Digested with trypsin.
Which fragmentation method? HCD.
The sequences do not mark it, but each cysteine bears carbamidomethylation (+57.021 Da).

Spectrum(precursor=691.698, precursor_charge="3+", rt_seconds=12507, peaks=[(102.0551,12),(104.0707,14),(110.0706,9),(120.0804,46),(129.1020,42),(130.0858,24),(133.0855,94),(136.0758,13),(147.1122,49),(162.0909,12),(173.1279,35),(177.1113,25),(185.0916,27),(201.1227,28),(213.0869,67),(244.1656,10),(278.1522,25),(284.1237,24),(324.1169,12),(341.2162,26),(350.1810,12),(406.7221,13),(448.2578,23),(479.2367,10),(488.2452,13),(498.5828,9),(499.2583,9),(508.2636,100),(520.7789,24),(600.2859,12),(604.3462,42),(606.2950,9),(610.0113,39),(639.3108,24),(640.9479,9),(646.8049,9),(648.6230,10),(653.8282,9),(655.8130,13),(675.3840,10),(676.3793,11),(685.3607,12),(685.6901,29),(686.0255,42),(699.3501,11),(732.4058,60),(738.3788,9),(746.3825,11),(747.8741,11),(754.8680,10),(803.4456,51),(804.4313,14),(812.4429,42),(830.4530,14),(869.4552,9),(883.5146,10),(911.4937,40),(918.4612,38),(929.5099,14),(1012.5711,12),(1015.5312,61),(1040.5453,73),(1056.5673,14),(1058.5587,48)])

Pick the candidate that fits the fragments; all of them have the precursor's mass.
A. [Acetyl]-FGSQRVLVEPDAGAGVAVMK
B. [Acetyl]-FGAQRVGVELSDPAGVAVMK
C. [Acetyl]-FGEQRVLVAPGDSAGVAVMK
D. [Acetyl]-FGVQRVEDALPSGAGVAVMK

[Acetyl]-FGSQRVLVEPDAGAGVAVMK, candidate A.

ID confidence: 99%
Identified fragments: 102.0551 (Imm-E), 120.0804 (Imm-F), 129.1020 (y1-H2O), 130.0858 (y1-NH3), 147.1122 (y1), 162.0909 (a1), 185.0916 (internal PD-CO), 213.0869 (internal PD), 278.1522 (y2), 284.1237 (internal PDA), 350.1810 (b6-H2O^2), 406.7221 (b7-H2O^2), 448.2578 (y4), 499.2583 (y11-H2O^2), 508.2636 (y11^2), 520.7789 (b9-H2O^2), 600.2859 (b5-H2O), 604.3462 (y6), 675.3840 (y7), 685.6901 (precursor-H2O^3), 686.0255 (precursor-NH3^3), 699.3501 (b6-H2O), 732.4058 (y8), 754.8680 (b15-H2O^2), 803.4456 (y9), 812.4429 (b7-H2O), 830.4530 (b7), 918.4612 (y10), 929.5099 (b8), 1015.5312 (y11), 1040.5453 (b9-H2O), 1058.5587 (b9)